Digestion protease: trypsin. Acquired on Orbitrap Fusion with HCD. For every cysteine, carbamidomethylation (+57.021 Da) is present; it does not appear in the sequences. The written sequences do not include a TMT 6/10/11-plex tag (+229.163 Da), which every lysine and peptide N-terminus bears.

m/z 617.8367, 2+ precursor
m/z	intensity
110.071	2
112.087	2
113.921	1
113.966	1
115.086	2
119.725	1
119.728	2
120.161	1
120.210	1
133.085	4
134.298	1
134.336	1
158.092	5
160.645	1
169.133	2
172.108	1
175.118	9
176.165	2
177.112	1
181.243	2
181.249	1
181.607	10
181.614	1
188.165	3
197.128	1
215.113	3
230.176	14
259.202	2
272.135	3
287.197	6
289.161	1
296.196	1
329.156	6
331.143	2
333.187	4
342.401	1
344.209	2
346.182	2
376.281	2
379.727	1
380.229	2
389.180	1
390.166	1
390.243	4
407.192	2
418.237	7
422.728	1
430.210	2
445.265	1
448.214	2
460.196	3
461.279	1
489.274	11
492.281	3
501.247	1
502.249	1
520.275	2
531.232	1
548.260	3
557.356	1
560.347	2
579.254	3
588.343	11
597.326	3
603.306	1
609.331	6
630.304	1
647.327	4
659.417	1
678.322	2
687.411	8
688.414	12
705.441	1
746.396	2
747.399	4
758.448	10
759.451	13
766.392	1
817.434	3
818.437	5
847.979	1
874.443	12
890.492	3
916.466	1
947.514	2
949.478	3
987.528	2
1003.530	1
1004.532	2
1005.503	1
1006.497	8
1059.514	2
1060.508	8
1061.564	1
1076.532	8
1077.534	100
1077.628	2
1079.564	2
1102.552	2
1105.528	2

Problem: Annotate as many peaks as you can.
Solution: 175.118 y1; 289.161 y3; 346.182 y4; 548.260 y6; 647.327 y7; 746.396 y8; 817.434 y9; 287.197 b1; 418.237 b2; 489.274 b3; 588.343 b4; 687.411 b5; 758.448 b6; 1003.530 b9; 158.092 y1-NH3; 215.113 y2-NH3; 272.135 y3-NH3; 329.156 y4-NH3; 460.196 y5-NH3; 531.232 y6-NH3; 630.304 y7-NH3; 259.202 a1; 390.243 a2; 461.279 a3; 560.347 a4; 659.417 a5; 609.331 precursor-NH3^2+; 112.087 Imm-R-NH3

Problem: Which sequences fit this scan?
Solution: GMAVVAMGGGR - high, 99%

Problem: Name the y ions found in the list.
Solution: y1, y3, y4, y6, y7, y8 and y9.

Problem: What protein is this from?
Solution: Thymidine phosphorylase (deoA, Q8XB35), residues 360 to 370.

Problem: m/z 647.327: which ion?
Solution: The peak at m/z 647.327 comes from y7, that is, the last 7 residues (VAMGGGR), charge 1+.

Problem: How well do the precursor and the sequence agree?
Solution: Calculated m/z: 617.8335; error: +5.1 ppm.